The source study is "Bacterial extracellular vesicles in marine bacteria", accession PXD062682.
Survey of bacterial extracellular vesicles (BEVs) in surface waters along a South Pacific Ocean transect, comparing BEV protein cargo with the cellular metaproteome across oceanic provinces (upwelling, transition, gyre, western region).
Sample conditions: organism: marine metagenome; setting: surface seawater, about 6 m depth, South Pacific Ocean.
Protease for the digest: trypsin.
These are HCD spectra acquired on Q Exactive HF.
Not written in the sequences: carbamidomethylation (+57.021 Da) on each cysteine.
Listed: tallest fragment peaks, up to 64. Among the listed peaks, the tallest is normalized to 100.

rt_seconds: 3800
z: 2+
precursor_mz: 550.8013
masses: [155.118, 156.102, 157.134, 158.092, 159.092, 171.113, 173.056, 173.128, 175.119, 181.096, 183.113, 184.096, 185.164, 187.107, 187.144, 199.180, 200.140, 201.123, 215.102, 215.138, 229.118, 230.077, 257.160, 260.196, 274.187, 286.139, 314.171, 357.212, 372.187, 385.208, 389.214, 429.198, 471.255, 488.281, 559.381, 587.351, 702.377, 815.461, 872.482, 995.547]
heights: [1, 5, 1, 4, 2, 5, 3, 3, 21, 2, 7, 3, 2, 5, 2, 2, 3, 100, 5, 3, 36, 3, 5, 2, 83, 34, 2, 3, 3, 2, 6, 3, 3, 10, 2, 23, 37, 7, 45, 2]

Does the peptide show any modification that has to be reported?
No.

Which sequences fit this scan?
DLGLDVVDVR
Reliability: 0.99

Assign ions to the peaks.
175.119 y1, 274.187 y2, 389.214 y3, 488.281 y4, 587.351 y5, 702.377 y6, 815.461 y7, 872.482 y8, 229.118 b2, 286.139 b3, 158.092 y1-17, 257.160 y2-17, 372.187 y3-17, 471.255 y4-17, 201.123 a2, 171.113 int. LG, 187.107 int. DV-28, 215.102 int. DV, 314.171 int. DVV, 385.208 int. GLDV, 429.198 int. DVVD

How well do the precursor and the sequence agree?
Against the calculated m/z of 550.8009, the error is +0.6 ppm.

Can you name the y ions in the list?
y1, y2, y3, y4, y5, y6, y7 and y8.

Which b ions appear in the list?
b2 and b3.